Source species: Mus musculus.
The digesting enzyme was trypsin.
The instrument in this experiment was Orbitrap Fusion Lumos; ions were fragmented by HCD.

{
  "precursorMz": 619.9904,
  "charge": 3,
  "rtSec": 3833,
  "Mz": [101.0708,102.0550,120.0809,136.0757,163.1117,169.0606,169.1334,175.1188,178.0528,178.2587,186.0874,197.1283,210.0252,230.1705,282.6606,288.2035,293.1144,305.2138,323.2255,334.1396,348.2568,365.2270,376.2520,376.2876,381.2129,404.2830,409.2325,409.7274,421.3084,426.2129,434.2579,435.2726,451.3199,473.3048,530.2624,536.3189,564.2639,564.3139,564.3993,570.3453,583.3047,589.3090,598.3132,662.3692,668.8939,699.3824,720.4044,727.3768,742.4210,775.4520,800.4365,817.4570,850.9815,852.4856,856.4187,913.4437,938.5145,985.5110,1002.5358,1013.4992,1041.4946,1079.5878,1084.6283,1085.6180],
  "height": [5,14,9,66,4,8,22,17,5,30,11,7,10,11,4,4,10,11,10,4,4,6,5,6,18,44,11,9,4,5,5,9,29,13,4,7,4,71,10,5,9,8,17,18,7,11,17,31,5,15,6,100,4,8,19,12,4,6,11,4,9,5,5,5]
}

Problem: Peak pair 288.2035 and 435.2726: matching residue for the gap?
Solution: The difference is 147.0691, which corresponds to phenylalanine (F), residue mass 147.0684.

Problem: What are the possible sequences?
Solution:
1) [+304.2071]-VC[+57.0215]YEGQPVGEFIR [near certain]

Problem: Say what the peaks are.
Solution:
101.0708,Imm-Q
102.0550,Imm-E
120.0809,Imm-F
136.0757,Imm-Y
169.1334,internal PV-CO
175.1188,y1
186.0874,internal GQ
197.1283,internal PV
282.6606,y4++
288.2035,y2
293.1144,internal YE
305.2138,intact tag
334.1396,internal GEF
376.2876,a1
404.2830,b1
409.2325,y7++
435.2726,y3
530.2624,internal PVGEF
536.3189,a2
564.3139,b2
699.3824,a3
720.4044,y6
727.3768,b3
800.4365,y7-NH3
817.4570,y7
856.4187,b4
913.4437,b5
985.5110,y9-NH3
1002.5358,y9
1013.4992,a6
1041.4946,b6

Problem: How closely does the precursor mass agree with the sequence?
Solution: The m/z should be 619.9878 in theory, so the error is +4.2 ppm.

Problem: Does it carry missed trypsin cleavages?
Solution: No.

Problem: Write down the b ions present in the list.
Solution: b1, b2, b3, b4, b5 and b6.

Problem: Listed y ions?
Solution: y1, y2, y3, y4, y6, y7 and y9.